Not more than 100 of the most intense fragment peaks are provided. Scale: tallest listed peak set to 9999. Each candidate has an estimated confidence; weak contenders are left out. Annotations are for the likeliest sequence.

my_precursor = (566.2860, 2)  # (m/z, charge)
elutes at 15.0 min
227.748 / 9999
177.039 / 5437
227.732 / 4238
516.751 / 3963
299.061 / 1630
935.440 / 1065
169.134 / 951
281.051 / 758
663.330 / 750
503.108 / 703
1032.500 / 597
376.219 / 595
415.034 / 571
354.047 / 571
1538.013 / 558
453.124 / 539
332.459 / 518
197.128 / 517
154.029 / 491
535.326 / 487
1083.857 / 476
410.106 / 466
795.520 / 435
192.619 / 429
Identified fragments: 376.219 (y3) | 663.330 (y6) | 935.440 (y9) | 1032.500 (y10) | 516.751 (y10^2) | 197.128 (b2) | 169.134 (a2)
Peptide matches:
  VPSGQSAETQK	fairly confident, 90%
Modified residues: none | Formula: C46H78N14O19 | Calculated mass: 1130.5568 Da | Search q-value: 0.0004 | Order taken from the database: S3-Q5, S6-E8, T9-K11

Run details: Cleaved with trypsin. Fragmentation by HCD.